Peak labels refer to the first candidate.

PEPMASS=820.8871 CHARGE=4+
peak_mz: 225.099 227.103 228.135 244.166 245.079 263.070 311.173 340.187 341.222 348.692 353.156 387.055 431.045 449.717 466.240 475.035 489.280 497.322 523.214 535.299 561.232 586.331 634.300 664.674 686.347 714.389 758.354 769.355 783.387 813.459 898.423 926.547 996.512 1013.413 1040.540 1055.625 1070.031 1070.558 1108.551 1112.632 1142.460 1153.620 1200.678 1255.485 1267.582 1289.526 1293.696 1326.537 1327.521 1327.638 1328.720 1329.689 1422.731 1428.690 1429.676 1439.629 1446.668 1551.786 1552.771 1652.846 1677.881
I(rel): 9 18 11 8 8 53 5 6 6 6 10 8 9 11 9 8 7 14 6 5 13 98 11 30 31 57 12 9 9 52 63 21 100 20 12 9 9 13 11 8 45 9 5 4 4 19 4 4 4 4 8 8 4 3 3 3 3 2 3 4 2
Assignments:
m/z 225.099: b2
m/z 340.187: PEI internal
m/z 353.156: b3
m/z 466.240: b4
m/z 489.280: KNVF internal
m/z 535.299: y4
m/z 664.674: y16^3
m/z 769.355: b7
m/z 996.512: y16^2
m/z 1013.413: b9
m/z 1070.031: y17^2
m/z 1142.460: b10
m/z 1289.526: b11
m/z 1293.696: y10
m/z 1422.731: y11
m/z 1551.786: y12
m/z 1652.846: y13
Likeliest peptide: SHQLTDSEDEFPEITEEMEKEIKNVFR
Confidence in the match: 90%
Calculated monoisotopic mass: 3279.5242 Da | Error: -1.5 ppm | Share of listed intensity explained: 31% | Backbone bonds with an ion: 12 of 26 | Organism: Mus musculus | Neutral mass: 3279.519 Da | Order taken from the database: S1-H2, T5-S7, E8-D9, P12-I14, M18-K23, N24-R27

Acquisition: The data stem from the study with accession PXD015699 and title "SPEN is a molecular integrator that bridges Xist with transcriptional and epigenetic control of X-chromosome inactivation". The specimen is from Mus musculus. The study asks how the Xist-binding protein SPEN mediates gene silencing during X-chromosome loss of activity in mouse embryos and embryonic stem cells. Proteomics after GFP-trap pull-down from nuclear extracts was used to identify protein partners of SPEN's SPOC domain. Sample details: material: nuclear extract; extract: GFP-trap immunoprecipitate. Protease used: trypsin. How were the spectra acquired? On Q Exactive HF-X, using HCD.